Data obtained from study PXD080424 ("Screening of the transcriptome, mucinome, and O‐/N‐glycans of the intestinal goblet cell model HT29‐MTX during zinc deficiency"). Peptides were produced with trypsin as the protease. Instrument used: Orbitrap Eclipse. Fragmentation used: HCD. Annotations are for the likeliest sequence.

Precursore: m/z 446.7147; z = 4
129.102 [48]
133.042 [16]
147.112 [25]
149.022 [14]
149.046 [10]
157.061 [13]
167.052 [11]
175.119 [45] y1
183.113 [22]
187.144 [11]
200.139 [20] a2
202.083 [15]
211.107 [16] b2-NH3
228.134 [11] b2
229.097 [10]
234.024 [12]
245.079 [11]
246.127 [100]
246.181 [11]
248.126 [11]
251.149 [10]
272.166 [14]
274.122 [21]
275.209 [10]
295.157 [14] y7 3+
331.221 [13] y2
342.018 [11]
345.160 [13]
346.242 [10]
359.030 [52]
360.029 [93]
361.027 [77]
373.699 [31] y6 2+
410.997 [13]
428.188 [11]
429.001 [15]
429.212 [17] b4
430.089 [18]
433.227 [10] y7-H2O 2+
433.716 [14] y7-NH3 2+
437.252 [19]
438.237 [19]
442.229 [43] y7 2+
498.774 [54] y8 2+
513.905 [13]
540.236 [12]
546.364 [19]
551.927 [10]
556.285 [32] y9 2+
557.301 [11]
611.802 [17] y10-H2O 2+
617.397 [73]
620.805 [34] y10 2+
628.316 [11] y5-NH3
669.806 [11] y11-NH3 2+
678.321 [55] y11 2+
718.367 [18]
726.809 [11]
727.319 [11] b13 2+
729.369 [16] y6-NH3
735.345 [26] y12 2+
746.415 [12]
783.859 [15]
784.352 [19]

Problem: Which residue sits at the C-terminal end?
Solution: The residue is arginine (R).

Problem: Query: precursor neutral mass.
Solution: Computed: 1782.830 Da. Method: (m/z − 1.00728) × 4.

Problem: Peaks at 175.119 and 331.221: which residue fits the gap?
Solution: Gap: 156.102 | Match: arginine (R) | Residue mass: 156.101

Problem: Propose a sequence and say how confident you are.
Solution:
#1 LNSNDEDIHTANERR (confident)